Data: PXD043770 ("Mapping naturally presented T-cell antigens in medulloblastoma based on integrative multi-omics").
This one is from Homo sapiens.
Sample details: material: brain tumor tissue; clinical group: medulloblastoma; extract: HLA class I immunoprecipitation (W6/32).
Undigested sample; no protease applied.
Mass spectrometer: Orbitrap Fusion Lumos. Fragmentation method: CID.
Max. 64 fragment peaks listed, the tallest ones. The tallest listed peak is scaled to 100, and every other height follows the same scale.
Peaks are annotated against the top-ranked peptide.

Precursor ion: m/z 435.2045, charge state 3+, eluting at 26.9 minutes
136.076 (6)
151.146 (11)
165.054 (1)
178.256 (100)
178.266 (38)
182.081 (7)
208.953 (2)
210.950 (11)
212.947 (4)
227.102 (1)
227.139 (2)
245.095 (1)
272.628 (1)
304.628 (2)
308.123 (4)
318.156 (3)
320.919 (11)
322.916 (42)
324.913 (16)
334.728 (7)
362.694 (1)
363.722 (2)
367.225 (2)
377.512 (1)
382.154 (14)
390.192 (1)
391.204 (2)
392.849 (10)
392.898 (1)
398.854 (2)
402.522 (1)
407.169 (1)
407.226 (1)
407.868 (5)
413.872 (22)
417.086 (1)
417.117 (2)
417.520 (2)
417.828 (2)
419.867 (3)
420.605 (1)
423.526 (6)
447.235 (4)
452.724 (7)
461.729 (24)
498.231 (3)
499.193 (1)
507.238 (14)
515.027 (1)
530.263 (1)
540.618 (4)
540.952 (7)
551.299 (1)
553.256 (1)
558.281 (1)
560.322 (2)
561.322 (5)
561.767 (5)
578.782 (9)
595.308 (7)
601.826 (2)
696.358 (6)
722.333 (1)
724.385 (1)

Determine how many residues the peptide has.
Length: 11 residues.

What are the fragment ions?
{"y1 +Y": 182.081, "y5": 595.308, "y6 +T": 696.358, "y8 2+ +PE": 461.729, "y9 2+ +H": 530.263, "y10 2+ +P": 578.782, "b2 +M(+15.99)P": 245.095, "b3 +H": 382.154, "b5 2+ +PE": 304.628, "b10 2+": 561.767, "y8-H2O 2+": 452.724, "b3-CH4SO": 318.156, "b10-NH3 2+": 553.256, "p-CH4SO 3+": 413.872, "immonium Y": 136.076}

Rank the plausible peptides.
M(+15.99)PHPETGKDLY, probability 99%

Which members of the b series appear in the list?
b2, b3, b5 and b10.

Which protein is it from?
Bifunctional 3'-phosphoadenosine 5'-phosphosulfate synthase 1 (PAPSS1, O43252), residues 527 to 537.